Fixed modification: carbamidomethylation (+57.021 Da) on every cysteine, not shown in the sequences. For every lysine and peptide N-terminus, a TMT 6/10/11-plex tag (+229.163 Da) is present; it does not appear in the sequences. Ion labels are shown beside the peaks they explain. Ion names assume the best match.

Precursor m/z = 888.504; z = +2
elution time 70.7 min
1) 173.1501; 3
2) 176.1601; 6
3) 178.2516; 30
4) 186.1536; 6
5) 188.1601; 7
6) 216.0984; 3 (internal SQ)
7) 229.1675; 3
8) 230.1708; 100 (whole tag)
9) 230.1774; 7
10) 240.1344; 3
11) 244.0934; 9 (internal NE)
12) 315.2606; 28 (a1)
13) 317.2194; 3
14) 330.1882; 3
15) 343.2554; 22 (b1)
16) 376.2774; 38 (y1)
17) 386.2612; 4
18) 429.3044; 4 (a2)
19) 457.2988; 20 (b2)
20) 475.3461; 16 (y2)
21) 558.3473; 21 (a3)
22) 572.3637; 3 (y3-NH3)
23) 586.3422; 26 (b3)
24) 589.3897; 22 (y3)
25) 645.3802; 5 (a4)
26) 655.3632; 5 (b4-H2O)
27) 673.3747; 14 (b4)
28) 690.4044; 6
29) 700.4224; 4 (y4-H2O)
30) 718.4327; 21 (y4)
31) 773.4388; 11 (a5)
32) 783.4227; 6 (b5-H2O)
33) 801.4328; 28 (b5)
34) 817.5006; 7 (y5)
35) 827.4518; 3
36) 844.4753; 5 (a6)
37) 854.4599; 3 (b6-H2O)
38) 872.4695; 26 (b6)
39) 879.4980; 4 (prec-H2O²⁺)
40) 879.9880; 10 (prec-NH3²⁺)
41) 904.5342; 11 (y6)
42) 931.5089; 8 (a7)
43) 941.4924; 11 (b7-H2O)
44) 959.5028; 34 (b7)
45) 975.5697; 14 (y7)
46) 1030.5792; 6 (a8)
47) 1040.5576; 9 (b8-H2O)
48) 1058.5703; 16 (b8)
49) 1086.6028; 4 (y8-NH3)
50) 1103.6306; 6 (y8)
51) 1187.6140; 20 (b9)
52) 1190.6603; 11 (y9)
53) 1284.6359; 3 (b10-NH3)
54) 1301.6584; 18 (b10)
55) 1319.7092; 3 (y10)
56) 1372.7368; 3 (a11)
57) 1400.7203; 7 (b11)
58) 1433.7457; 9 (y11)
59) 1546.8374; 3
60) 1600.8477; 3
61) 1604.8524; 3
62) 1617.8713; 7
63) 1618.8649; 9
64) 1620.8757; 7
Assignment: INESQASVENVK
Probability: 99%
Modified residues: only the fixed ones | Intensity explained: 85% | Backbone bonds with an ion: 11 of 11 | Source protein: Uncharacterized protein (Dhaf_2679, B8FW93) | Residues: 291-302 | Precursor neutral mass: 1774.993 Da | Stretches of unproven order: none

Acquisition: The material is from Desulfitobacterium hafniense DCB-2. Proteins were proteolysed with trypsin. Spectra were recorded on Orbitrap Fusion Lumos using HCD fragmentation.